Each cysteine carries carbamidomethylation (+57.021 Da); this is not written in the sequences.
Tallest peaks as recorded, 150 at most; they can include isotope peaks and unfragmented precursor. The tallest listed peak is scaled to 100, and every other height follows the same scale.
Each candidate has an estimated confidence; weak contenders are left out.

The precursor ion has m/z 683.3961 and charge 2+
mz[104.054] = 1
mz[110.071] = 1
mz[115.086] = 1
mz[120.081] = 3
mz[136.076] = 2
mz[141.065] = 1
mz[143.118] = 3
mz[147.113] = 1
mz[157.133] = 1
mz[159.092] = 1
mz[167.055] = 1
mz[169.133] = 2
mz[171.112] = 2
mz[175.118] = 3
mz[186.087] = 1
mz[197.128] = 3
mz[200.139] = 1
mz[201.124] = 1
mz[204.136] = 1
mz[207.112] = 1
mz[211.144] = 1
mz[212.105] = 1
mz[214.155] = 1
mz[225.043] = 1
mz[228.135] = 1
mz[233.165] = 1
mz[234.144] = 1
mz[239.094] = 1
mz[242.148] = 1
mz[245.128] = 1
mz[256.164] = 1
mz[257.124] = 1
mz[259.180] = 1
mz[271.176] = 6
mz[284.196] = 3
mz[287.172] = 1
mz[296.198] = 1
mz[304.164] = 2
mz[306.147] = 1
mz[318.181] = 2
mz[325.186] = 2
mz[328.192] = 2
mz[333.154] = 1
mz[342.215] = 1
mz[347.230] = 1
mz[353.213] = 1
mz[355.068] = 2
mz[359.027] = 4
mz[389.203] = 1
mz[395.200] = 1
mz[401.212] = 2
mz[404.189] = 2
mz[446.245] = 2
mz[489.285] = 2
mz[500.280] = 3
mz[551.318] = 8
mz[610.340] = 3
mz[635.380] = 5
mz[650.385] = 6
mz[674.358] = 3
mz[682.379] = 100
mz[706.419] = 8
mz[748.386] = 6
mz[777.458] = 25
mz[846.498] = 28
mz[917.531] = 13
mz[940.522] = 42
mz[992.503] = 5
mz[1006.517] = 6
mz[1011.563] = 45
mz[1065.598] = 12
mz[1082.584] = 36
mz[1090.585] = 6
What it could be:
  VALAAYAASFLIR: 0.99
Chemical formula: C65H104N16O16; Theoretical neutral mass: 1364.7816 Da; Cleavages seen: 8 of 12; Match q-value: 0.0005; From protein: ATP-dependent (S)-NAD(P)H-hydrate dehydratase (PPAR00522_LOCUS1910, A0A7S0YE54); Residues: 408-420
Fragment matches:
175.118: y(1)
635.380: y(5)
706.419: y(6)
777.458: y(7)
940.522: y(8)
1011.563: y(9)
1082.584: y(10)
171.112: b(2)
284.196: b(3)
271.176: y(2)-NH3
143.118: a(2)
256.164: internal-ALA
120.081: imm(F)
136.076: imm(Y)
Likely also present: AGGIFAPVVGFLSK/2 at m/z 681.89, with y(1) 147.113, b(3) 186.087, y(2) 234.144, y(3) 347.230, y(5) 551.318, y(6) 650.385

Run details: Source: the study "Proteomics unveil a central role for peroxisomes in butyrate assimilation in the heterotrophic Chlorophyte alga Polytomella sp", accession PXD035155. Material from Polytomella sp. SAG 198.80 was analysed. Experimental condition: strain: SAG 198.80; material: cells; medium: HAP medium with acetate (1 gC/L); time: exponential growth phase. Digest: trypsin. Instrument | Q Exactive HF.